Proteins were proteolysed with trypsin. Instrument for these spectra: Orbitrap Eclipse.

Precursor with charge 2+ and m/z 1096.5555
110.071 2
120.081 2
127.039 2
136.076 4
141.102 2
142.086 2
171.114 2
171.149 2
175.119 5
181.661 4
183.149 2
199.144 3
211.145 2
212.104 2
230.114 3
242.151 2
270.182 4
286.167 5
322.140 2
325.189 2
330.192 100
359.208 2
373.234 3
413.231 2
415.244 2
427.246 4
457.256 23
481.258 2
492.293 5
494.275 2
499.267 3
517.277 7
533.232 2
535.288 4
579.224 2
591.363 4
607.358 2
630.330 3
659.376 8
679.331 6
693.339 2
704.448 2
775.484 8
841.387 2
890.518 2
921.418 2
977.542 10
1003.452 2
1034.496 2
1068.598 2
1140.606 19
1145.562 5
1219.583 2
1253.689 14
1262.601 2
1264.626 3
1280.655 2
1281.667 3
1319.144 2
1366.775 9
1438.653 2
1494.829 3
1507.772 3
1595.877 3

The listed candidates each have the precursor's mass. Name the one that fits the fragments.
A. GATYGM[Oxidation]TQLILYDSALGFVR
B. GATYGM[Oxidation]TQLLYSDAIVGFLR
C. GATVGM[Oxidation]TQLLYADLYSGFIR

GATYGM[Oxidation]TQLLYSDAIVGFLR (B).

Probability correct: 99%
Fragment ions:
1140.606 y10
1253.689 y11
977.542 y9
1366.775 y12
775.484 y7
492.293 y4
175.119 y1
591.363 y5
136.076 Y immonium
270.182 internal IVG
1494.829 y13
1595.877 y14
230.114 b3
890.518 y8
120.081 F immonium
212.104 b3-18
704.448 y6
579.224 b6-18
322.140 internal TYG
1034.496 b10-18
921.418 b9-18